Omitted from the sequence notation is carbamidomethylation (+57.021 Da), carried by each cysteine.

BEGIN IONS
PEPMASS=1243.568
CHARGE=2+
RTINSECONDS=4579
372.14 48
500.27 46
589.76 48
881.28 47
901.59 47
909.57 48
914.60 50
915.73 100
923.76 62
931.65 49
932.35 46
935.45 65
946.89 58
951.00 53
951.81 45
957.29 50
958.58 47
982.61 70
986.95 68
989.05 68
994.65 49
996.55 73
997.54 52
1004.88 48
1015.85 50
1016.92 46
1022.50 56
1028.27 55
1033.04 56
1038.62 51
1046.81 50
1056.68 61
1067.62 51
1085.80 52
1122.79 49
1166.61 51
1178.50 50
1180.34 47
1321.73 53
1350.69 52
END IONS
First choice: LQEELGEDVASTFASEGDVM(ox)SAGK 90%
Formula: C103H164N26O43S
Theoretical neutral mass: 2485.1166 Da
Matched intensity: 15%
Cleavages seen: 5 of 23
Protein match: Uncharacterized protein (TGME49_223750, S8EU13)
Location: 487-510
Species: Toxoplasma gondii
Measured neutral mass: 2485.121 Da
Peak identities:
- 996.55: y10
- 997.54: y10 13C
- 1067.62: y11
- 914.60: b8
- 909.57: y9
- 500.27: b4

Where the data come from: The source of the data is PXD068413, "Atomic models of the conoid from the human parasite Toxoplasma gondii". Organism: Toxoplasma gondii. The digesting enzyme was trypsin. Measurements were performed with Orbitrap Eclipse as the instrument. Fragment tolerance: 0.5 m/z.